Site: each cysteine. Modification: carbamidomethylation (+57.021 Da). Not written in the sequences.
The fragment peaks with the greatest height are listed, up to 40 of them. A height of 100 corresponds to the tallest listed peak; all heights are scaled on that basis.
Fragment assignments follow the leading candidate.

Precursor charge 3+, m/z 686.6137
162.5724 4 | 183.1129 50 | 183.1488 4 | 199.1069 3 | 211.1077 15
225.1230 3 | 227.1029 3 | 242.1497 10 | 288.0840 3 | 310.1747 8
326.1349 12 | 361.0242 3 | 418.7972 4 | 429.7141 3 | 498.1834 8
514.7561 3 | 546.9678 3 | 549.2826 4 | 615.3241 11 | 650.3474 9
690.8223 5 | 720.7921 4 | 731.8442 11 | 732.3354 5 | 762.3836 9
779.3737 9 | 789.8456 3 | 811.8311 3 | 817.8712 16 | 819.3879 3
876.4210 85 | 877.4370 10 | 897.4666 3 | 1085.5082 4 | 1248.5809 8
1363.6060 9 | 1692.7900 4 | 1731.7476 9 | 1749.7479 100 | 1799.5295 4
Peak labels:
ion	m/z
y2 +YK	310.1747
y5 +PAH	615.3241
y6 +F	762.3836
y8^2 +HE	514.7561
y9 +G	1085.5082
y10 +Y	1248.5809
y11 +D	1363.6060
y12^2 +V	731.8442
y14^2 +GD	817.8712
y15 +D	1749.7479
y15-18	1731.7476
b2-98	211.1077
b3-98	326.1349
b5-98	498.1834
int(DGD)	288.0840
Interpretation: [Acetyl]-S[Phospho]VDGDVDYGHEFPAHYK (0.99)
Mods: acetylation on the N-terminus and phosphorylation on S1
Chemical formula: C89H121N22O33P
Matched intensity: 49%
Bonds covered: 10 of 16
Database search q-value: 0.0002
Order not fixed by the main ion series: S1-V2, G4-D5, H10-E11, P13-H15, Y16-K17

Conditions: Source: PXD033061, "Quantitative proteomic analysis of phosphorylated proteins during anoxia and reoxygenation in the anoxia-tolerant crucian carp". The sample was prepared from Carassius carassius. Recorded for this sample: material: brain; extract: phosphopeptides (TiO2 enrichment). The protein sample was treated with trypsin for digestion. The data come from Q Exactive.